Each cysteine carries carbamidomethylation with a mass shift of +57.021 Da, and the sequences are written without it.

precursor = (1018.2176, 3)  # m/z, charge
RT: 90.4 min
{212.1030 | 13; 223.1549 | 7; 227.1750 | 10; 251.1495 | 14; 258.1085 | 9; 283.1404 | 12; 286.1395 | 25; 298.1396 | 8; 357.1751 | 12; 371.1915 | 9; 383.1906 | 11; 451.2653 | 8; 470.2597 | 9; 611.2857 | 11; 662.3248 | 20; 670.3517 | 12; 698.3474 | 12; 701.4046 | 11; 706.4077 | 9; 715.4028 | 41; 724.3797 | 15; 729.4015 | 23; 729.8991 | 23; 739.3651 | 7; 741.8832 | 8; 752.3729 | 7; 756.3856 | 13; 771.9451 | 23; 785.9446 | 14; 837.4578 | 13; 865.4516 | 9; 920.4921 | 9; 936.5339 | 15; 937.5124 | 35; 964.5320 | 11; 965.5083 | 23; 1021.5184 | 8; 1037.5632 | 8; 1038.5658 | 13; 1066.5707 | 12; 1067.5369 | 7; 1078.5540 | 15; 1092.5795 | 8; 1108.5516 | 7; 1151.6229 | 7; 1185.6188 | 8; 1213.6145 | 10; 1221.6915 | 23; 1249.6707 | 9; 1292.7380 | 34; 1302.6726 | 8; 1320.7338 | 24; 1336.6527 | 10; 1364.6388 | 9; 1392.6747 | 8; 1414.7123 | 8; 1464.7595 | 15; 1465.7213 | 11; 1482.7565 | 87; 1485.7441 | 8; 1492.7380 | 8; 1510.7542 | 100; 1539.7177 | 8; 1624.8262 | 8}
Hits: unknown
Measured neutral mass: 3051.631 Da

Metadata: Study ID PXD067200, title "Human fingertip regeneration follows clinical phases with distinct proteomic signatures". The biological source of the sample is Homo sapiens. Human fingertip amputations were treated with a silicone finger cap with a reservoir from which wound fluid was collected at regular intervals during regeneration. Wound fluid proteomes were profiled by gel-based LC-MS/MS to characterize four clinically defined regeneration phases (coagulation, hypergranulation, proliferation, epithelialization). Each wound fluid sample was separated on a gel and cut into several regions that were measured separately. Sample conditions: material: wound fluid; clinical group: fingertip amputation wound; treatment: silicone finger cap. Digested with trypsin. The experiment used Q Exactive HF as its mass spectrometer.